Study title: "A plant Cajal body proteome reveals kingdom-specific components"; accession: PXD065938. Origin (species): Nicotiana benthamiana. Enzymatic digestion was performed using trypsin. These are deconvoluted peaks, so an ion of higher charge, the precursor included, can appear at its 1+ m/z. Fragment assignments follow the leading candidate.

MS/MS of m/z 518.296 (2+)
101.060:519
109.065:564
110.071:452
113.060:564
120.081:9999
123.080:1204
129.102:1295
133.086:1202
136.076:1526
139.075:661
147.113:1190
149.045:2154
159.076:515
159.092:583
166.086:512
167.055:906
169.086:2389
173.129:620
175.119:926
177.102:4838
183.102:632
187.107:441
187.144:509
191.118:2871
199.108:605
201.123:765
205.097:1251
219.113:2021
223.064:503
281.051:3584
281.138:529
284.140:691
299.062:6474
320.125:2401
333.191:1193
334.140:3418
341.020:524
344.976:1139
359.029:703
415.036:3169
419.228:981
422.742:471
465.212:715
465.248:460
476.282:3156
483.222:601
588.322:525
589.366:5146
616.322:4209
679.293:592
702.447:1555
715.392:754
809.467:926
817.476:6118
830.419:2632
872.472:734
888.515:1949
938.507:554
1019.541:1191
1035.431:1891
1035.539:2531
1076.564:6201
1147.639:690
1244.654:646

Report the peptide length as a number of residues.
The peptide is 9 residues long.

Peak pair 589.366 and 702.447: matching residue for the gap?
The observed gap, 113.081, agrees with the residue mass of leucine or isoleucine (L/I), 113.084.

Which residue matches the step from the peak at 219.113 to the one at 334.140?
Observed difference: 115.027. Matching residue: aspartate (D). Residue mass: 115.027.

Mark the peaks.
175.119 is y1 +R | 476.282 is y4 +TSI | 589.366 is y5 +I | 702.447 is y6 +I | 817.476 is y7 +D | 888.515 is y8 +A | 219.113 is b2 +FA | 334.140 is b3 +D | 191.118 is a2 | 120.081 is F immonium

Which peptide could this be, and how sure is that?
1) FADIITSIR (0.99)

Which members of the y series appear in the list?
y1, y4, y5, y6, y7 and y8.

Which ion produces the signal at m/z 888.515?
m/z 888.515 is y8: the last 8 residues (ADIITSIR), charge 1+.